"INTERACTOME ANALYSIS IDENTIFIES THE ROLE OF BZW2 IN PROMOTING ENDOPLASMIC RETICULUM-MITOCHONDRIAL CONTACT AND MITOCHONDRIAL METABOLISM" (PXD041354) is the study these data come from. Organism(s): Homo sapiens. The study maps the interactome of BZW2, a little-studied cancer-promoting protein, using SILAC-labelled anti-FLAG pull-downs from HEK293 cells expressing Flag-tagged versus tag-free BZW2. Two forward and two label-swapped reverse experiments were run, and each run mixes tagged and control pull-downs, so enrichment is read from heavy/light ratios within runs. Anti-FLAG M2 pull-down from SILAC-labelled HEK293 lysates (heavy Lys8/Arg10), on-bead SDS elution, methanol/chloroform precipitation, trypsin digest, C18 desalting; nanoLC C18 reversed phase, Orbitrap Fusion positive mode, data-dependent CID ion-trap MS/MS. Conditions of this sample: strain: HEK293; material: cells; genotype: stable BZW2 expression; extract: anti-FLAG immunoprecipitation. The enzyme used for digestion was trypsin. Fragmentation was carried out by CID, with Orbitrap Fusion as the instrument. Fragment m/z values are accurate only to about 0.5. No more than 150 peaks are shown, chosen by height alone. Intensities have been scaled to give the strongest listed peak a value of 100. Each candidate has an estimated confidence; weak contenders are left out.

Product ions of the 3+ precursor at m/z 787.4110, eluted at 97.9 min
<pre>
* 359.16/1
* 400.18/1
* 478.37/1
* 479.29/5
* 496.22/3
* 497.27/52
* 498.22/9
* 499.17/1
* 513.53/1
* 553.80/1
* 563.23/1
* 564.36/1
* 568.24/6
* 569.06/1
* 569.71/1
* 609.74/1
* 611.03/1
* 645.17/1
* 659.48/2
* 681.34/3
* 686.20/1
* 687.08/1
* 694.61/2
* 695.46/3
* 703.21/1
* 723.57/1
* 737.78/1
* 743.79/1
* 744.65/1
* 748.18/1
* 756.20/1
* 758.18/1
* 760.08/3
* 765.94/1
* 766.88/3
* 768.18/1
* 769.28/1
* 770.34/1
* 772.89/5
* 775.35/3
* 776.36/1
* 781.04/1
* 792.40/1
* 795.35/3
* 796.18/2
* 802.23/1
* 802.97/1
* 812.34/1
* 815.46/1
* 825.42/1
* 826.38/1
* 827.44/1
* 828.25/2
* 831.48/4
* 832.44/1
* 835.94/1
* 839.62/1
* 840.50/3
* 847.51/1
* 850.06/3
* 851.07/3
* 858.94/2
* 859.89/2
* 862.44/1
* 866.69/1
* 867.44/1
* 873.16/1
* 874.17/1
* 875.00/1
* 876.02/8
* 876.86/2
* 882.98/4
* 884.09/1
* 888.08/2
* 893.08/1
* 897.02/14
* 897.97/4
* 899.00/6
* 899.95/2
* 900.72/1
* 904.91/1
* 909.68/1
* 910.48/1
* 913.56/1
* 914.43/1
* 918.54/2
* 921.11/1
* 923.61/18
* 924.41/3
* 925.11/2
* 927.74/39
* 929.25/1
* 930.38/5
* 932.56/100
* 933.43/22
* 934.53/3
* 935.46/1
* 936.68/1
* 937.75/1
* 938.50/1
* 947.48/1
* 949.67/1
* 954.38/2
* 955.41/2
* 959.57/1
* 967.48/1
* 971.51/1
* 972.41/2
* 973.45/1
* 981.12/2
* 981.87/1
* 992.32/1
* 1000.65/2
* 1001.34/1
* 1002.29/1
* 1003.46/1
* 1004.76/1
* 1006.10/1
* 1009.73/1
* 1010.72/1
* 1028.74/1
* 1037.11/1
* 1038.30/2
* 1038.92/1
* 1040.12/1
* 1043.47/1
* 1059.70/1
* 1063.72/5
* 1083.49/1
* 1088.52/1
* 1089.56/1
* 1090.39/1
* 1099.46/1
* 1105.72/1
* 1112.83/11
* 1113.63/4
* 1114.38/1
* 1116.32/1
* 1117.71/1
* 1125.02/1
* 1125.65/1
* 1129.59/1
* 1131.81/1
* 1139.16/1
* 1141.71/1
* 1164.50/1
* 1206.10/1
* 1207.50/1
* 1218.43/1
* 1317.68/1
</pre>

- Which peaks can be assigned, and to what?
  932.56 is b17^2+, 497.27 is y5, 897.02 is b16^2+, 568.24 is y6, 479.29 is y5-H2O, 831.48 is b15-H2O^2+, 840.50 is b15^2+, 766.88 is b14^2+, 681.34 is y7, 972.41 is y10, 659.48 is b11^2+, 1000.65 is b19-H2O^2+, 888.08 is b16-H2O^2+, 1038.30 is b20^2+, 569.06 is y6 isotope, 973.45 is y10 isotope

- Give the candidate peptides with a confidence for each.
  R[+10.0083]YADTLFDILVAGSM[+15.9949]LAPGGTR[+10.0083]
Certainty: confident, 99%
Alternative assignments: none found

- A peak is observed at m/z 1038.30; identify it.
  The peak at m/z 1038.30 is assigned to b20^2+, which represents the first 20 residues (RYADTLFDILVAGSMLAPGG), charge 2+.